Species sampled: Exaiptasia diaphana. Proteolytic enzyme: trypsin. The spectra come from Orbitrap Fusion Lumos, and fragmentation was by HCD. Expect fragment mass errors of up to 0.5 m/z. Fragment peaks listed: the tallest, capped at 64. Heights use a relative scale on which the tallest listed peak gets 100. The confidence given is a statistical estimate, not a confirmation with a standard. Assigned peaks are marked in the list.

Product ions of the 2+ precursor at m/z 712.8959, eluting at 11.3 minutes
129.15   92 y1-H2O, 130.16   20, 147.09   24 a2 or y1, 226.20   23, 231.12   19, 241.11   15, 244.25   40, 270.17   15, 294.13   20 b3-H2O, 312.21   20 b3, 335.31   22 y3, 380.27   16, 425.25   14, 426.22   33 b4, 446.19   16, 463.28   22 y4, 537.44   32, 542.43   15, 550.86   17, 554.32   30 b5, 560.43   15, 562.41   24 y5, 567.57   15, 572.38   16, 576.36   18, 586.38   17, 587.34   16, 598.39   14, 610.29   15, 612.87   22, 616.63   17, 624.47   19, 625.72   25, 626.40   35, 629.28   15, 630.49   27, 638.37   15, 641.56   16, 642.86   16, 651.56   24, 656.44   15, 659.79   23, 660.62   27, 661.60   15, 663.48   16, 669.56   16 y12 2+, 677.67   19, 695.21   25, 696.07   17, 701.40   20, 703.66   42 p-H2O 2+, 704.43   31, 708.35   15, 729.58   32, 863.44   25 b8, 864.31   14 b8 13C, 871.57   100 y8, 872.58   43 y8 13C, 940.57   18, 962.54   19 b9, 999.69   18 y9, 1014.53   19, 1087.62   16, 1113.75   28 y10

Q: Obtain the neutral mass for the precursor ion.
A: Take the m/z, subtract 1.00728, multiply what remains by 2, and you get 1423.777 Da.

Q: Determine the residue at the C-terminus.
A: The residue is lysine (K).

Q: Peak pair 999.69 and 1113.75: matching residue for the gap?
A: A difference of 114.06 is observed; it matches asparagine (N), residue mass 114.04.

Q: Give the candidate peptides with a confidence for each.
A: {"SSHNKPLVVQSTK": "99%"}

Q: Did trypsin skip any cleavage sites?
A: No, none.

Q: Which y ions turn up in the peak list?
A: y3, y4, y5, y8, y9, y10 and y12.

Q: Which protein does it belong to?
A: Gamma-sarcoglycan (A0A913X309), residues 97 to 109.

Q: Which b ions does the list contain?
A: b3, b4, b5, b8 and b9.